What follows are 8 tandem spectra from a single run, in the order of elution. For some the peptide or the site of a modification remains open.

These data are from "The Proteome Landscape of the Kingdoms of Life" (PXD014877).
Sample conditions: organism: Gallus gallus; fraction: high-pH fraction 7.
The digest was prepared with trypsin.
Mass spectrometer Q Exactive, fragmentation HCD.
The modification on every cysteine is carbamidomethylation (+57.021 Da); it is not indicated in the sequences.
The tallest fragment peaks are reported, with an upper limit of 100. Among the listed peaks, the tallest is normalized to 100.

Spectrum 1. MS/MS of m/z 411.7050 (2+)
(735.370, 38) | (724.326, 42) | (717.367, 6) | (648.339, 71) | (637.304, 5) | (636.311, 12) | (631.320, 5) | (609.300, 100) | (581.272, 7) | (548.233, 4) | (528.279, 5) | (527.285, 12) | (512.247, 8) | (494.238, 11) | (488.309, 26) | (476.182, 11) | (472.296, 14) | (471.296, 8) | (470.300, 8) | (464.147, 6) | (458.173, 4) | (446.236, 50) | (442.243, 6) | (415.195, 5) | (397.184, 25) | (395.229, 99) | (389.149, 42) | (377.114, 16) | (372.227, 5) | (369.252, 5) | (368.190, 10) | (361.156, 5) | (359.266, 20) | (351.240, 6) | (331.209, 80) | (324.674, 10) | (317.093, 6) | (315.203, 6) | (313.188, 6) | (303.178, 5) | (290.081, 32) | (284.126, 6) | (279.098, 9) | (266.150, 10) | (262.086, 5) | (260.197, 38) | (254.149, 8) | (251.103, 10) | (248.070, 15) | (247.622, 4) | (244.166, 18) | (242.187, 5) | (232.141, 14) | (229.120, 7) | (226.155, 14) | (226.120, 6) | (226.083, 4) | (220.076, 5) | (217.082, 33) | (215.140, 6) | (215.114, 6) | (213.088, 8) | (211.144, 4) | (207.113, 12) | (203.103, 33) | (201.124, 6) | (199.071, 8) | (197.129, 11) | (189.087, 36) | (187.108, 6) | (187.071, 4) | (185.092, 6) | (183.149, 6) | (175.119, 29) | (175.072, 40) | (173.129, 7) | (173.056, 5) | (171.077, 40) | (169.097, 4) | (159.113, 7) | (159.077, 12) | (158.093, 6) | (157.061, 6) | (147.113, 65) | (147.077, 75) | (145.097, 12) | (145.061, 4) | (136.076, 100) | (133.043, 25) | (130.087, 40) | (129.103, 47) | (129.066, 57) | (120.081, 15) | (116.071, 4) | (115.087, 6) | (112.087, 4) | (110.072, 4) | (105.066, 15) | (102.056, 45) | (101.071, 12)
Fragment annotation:
y1 147.113
y2 260.197
y3 359.266
y4 488.309
y5 648.339
y5++ 324.674
y6 735.370
y6++ 368.190
b2 175.072
b4 464.147
y1-H2O 129.103
y1-NH3 130.087
y2-H2O 242.187
y4-H2O 470.300
y6-H2O 717.367
b2-H2O 157.061
b3-H2O 317.093
a2 147.077
internal SCE 377.114
internal CEV 389.149
internal SCEV 476.182
E immonium 102.056
C(cam) immonium 133.043
Possible peptides:
  SSCEVLK 90%
Chemical formula: C33H59N9O13S
Share of listed intensity explained: 35%
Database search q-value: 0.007

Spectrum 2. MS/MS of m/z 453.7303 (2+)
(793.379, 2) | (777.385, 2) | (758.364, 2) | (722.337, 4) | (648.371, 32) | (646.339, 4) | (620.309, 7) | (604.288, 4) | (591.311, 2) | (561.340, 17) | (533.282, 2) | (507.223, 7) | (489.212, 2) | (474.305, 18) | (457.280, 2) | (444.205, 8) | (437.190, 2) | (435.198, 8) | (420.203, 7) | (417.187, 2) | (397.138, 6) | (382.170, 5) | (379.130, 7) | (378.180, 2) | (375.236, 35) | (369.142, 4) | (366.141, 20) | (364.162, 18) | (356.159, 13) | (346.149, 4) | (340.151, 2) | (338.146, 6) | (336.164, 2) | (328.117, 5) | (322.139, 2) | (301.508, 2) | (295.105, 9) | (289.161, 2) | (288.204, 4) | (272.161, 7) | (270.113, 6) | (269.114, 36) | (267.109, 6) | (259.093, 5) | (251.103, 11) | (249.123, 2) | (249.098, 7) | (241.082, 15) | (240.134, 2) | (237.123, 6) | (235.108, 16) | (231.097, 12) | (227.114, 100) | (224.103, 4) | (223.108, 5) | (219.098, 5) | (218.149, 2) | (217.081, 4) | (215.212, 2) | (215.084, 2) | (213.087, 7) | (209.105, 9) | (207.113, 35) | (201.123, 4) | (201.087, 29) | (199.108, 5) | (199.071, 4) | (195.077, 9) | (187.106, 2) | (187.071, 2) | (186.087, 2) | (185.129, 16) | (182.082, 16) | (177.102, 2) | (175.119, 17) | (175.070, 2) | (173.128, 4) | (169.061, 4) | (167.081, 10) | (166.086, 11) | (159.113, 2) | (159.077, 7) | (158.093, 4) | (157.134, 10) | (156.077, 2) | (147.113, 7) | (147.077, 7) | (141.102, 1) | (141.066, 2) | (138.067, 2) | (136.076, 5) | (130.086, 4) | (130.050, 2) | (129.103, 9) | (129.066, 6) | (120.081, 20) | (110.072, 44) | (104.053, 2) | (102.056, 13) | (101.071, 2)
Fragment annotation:
y1 175.119
y2 288.204
y3 375.236
y4 474.305
y5 561.340
y6 648.371
b2 259.093
y1-NH3 158.093
y4-NH3 457.280
b2-H2O 241.082
b3-H2O 328.117
a1 102.056
a2 231.097
Possible peptides:
  EESSVSIR 95%
Chemical formula: C36H63N11O16
Share of listed intensity explained: 20%
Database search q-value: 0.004

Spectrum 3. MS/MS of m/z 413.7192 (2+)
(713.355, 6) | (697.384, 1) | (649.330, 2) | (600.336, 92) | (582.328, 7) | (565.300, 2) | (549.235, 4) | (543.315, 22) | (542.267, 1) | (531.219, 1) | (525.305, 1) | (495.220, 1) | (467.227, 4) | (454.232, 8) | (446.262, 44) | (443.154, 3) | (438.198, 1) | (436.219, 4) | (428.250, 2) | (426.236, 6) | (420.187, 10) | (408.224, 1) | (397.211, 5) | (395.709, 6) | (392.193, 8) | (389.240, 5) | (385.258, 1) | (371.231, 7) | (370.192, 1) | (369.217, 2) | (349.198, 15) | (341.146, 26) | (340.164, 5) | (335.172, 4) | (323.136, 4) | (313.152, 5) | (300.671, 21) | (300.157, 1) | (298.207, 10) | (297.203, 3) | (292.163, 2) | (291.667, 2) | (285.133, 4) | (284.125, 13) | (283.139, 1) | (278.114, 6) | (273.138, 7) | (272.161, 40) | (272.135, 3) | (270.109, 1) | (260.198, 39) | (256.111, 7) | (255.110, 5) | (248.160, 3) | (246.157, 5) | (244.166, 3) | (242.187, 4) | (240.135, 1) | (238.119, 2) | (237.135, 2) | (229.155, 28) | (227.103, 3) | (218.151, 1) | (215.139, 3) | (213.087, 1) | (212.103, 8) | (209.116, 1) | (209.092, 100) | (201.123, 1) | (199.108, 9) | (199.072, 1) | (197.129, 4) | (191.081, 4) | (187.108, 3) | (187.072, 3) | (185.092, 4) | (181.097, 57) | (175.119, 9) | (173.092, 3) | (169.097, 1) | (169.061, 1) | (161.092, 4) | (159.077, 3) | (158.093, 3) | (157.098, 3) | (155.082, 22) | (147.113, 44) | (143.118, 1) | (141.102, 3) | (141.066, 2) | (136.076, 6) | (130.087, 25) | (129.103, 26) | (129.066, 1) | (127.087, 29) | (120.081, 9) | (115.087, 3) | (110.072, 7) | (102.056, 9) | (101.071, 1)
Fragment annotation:
y1 147.113
y2 260.198
y3 389.240
y4 446.262
y5 543.315
y5++ 272.161
y6 600.336
y6++ 300.671
y7 697.384
y7++ 349.198
b2 227.103
b3 284.125
b5 438.198
y1-H2O 129.103
y1-NH3 130.087
y2-H2O 242.187
y3-H2O 371.231
y4-H2O 428.250
y5-H2O 525.305
y6-H2O 582.328
y6-H2O++ 291.667
b2-H2O 209.092
b5-H2O 420.187
b6-H2O 549.235
a1 102.056
a2 199.108
internal PG-CO 127.087
internal PG 155.082
internal GE-CO 159.077
internal GE-H2O 169.061
internal GE 187.072
internal GPG 212.103
internal GEL 300.157
internal GPGE 341.146
internal PGEL 397.211
Possible peptides:
  EPGPGELK 95%
Chemical formula: C36H59N9O13
Share of listed intensity explained: 68%
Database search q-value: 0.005

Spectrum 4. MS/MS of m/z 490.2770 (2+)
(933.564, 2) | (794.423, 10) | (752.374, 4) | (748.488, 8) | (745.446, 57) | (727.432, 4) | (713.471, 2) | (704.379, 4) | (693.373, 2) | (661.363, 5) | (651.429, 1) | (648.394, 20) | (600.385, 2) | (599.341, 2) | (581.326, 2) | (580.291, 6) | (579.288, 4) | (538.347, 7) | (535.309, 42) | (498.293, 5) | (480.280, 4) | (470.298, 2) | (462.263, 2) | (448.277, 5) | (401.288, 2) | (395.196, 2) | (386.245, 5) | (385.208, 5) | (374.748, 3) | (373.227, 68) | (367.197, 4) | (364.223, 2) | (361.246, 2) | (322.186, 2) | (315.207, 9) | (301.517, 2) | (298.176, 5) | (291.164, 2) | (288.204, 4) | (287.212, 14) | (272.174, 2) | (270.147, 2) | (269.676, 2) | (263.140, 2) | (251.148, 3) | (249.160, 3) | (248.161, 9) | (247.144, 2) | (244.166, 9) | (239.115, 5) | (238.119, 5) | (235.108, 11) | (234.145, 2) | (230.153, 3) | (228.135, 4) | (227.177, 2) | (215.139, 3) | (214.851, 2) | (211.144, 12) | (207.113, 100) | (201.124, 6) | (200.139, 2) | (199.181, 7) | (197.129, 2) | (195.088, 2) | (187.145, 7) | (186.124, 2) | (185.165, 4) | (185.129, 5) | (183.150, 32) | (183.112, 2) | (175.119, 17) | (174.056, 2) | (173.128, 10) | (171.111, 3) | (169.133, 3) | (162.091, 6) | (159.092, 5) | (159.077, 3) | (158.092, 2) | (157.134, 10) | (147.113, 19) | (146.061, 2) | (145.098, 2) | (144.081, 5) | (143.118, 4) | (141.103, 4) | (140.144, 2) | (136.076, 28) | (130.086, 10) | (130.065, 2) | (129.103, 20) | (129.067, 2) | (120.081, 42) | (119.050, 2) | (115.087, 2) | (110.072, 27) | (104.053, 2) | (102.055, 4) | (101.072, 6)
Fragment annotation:
y1 147.113
y2 248.161
y3 361.246
y4 448.277
y5 535.309
y6 648.394
y7 745.446
y7++ 373.227
b2 235.108
y1-H2O 129.103
y1-NH3 130.086
y2-H2O 230.153
y7-H2O 727.432
y7-H2O++ 364.223
a2 207.113
internal IS-CO 173.128
internal IS-H2O 183.112
internal PI-CO 183.150
internal LT-CO 187.145
internal LT-H2O 197.129
internal IS 201.124
internal PI 211.144
internal LT 215.139
internal PIS 298.176
internal PISS 385.208
internal PISSL 498.293
internal PISSLT 599.341
F immonium 120.081
Possible peptides:
  SFPISSLTK 98%
Chemical formula: C45H74N10O14
Share of listed intensity explained: 61%
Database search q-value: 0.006

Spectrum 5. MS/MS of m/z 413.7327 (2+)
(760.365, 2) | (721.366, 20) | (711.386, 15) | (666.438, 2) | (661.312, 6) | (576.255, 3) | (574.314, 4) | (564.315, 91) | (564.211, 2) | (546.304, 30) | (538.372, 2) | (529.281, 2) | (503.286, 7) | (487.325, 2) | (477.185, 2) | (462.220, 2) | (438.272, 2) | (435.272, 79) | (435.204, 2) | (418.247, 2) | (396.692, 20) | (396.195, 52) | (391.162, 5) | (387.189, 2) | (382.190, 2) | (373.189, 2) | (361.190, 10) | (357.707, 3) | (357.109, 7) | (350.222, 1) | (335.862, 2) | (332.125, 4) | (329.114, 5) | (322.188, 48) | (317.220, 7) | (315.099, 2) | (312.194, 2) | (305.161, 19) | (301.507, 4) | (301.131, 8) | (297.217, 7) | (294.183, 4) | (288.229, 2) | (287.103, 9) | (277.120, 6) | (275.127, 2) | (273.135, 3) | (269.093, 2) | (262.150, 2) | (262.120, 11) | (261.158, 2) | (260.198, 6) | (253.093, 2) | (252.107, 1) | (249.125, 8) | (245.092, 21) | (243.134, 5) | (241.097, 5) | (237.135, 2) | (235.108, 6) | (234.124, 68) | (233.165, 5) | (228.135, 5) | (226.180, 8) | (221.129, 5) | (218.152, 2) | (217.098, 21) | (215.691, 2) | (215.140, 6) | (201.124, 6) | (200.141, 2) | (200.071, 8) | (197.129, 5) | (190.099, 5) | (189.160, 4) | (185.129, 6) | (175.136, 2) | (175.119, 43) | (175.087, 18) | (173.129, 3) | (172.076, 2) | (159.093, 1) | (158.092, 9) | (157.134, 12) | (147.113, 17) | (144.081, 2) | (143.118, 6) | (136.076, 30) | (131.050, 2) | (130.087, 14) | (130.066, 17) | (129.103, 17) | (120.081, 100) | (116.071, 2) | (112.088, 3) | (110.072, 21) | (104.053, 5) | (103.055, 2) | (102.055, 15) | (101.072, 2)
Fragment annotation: -
Possible peptides: none found

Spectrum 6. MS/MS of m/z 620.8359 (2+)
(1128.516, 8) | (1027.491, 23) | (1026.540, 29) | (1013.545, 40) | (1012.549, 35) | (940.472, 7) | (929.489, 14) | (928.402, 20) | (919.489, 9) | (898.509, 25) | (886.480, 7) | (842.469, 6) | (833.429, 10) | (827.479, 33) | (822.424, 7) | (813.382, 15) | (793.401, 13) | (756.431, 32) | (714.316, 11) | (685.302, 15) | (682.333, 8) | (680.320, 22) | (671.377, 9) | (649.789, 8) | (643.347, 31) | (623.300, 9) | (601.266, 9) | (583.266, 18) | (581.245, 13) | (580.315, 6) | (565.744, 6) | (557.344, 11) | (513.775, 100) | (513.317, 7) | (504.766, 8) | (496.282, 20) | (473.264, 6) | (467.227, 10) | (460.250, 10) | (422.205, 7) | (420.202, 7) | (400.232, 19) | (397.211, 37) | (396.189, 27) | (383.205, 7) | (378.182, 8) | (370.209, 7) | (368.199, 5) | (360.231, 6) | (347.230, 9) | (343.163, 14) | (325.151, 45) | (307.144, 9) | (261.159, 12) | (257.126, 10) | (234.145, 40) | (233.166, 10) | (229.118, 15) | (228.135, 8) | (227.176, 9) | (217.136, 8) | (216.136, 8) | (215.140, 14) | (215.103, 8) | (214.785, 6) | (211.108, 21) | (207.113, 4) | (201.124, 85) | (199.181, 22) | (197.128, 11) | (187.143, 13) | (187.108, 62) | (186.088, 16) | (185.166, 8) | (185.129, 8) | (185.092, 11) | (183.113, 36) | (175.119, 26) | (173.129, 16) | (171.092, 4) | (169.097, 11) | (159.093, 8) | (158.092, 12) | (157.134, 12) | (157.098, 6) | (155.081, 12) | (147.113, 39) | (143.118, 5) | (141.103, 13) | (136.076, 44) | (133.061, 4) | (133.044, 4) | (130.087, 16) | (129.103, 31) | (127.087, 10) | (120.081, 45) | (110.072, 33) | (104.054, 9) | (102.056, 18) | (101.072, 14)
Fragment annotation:
y1 147.113
y2 234.145
y3 397.211
y4 496.282
y5 643.347
y6 756.431
y7 827.479
y8 898.509
y9 1012.549
b2 229.118
b3 343.163
y1-H2O 129.103
y1-NH3 130.087
y2-H2O 216.136
y6-NH3++ 370.209
b2-H2O 211.108
b3-H2O 325.151
b4-H2O 396.189
b5-H2O 467.227
b6-H2O 580.315
a1 102.056
a2 201.124
internal NAA 257.126
internal LFV 360.231
F immonium 120.081
Y immonium 136.076
y9 13C 1013.545
Possible peptides:
  EVNAALFVYSK 90%
Chemical formula: C58H89N13O17
Share of listed intensity explained: 43%
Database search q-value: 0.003

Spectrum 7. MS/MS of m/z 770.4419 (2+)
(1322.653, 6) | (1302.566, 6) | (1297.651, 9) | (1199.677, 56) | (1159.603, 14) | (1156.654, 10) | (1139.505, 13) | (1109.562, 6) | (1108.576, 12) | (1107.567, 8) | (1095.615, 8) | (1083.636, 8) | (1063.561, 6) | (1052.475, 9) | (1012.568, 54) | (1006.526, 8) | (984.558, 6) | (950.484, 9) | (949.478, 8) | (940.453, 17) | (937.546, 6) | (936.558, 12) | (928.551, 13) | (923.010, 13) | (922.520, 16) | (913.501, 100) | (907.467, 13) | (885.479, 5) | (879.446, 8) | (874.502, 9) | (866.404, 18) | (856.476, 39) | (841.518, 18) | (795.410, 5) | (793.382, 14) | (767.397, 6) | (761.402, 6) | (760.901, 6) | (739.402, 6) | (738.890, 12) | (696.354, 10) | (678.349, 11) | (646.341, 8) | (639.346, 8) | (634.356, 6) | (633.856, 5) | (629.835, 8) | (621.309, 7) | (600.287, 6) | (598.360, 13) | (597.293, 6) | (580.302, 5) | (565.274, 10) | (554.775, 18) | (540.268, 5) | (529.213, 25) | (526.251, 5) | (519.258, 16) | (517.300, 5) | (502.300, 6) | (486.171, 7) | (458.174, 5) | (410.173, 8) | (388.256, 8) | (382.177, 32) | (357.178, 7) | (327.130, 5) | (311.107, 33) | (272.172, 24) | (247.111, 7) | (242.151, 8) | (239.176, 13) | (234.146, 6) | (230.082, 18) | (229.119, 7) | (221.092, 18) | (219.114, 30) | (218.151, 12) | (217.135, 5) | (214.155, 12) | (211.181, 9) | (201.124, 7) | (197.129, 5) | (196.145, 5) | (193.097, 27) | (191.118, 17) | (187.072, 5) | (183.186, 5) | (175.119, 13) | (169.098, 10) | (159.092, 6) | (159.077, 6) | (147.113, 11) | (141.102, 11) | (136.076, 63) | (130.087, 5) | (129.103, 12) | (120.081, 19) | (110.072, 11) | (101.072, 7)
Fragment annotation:
y1 147.113
y2 234.146
y8 841.518
y9 928.551
y11 1156.654
y1-H2O 129.103
y1-NH3 130.087
y12-H2O++ 633.856
y12-NH3++ 634.356
Q immonium 101.072
Possible peptides:
  AALQDLSPGQIVISK 60%
  another sequence or form 40%

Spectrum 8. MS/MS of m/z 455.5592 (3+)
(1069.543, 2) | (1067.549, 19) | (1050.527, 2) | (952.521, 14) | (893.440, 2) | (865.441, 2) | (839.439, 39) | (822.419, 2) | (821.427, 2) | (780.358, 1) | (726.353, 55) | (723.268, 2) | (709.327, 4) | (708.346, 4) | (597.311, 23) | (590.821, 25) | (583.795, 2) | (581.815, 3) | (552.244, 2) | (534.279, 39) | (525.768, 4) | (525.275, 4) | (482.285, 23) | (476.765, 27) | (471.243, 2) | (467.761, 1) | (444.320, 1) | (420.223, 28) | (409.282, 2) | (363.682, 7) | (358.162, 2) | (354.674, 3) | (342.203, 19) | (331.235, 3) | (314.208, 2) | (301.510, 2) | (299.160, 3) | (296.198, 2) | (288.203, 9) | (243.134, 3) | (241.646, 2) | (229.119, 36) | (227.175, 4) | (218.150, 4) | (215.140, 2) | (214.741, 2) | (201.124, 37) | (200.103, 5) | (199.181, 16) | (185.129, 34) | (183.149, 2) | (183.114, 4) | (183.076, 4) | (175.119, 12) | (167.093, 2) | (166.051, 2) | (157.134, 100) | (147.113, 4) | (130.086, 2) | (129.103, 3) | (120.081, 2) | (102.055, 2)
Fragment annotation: -
Possible peptides: no confident match